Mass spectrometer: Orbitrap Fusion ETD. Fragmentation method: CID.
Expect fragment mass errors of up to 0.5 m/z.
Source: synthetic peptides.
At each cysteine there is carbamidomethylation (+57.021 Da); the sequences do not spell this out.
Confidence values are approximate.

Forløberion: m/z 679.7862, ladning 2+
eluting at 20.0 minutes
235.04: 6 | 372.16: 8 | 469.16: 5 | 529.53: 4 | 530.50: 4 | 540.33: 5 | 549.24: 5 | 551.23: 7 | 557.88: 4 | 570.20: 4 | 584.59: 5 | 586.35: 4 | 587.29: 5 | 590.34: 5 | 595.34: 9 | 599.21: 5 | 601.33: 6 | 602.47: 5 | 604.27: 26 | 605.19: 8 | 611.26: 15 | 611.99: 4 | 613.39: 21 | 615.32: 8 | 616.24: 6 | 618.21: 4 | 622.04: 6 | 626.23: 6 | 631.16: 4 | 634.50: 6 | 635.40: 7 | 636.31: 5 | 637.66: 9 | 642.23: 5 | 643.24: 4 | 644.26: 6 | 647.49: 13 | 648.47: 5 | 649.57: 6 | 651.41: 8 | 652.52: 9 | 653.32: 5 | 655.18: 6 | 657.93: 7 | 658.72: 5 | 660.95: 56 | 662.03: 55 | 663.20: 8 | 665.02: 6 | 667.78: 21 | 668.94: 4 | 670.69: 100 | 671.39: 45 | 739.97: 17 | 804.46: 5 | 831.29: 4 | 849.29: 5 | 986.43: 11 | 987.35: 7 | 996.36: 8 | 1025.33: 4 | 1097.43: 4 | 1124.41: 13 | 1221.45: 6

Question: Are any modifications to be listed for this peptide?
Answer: No reportable modification.

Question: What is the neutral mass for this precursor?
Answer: That works out to 1357.558 Da: (m/z − 1.00728) × 2.

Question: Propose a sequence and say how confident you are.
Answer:
- HPVMCSHFTQD - confident

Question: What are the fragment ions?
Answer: b2 235.04 | b10-H2O^2 604.27 | y10^2 611.26 | b10^2 613.39 | y5 647.49 | y5 M+1 648.47 | prec-H2O^2 670.69 | b7-H2O 831.29 | b7 849.29 | b8 996.36 | y8 1025.33 | b9 1097.43 | y9 1124.41 | y10 1221.45

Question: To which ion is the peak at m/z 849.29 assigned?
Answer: The peak at m/z 849.29 belongs to b7, i.e. the first 7 residues (HPVMCSH), charge 1+.